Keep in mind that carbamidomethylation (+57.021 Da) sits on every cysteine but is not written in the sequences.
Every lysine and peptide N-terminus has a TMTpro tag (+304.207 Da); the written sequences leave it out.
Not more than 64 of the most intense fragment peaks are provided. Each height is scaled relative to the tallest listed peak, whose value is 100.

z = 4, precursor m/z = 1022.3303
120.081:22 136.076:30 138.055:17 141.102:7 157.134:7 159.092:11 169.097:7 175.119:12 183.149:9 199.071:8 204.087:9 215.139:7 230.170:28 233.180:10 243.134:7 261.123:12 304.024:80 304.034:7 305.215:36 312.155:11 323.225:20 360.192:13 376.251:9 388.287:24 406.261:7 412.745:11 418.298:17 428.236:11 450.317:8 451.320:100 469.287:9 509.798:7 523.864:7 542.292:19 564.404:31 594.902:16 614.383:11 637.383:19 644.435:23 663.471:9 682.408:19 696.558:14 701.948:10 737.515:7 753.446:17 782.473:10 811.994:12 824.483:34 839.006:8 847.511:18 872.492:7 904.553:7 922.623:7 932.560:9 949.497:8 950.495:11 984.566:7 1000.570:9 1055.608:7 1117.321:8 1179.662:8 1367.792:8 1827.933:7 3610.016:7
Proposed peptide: TYLAALETLDNGKPYVISYLVDLDM(ox)VLK
Assignment confidence: very likely, 90%
Not ruled out: none
Error: +2.2 ppm; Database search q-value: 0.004
Ion assignments:
y1 451.320
y2 564.404
y3 663.471
b1 406.261
b3 682.408
b4 753.446
b5 824.483
b16++ 1179.662
internal PYV 360.192
Y immonium 136.076
intact tag 305.215

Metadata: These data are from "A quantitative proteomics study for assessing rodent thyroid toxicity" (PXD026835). The origin of the sample is Rattus norvegicus. The sample: strain: Wistar (RjHan:WI), male; material: liver; fraction: 2. Protease: trypsin. Acquisition: HCD on Q Exactive HF.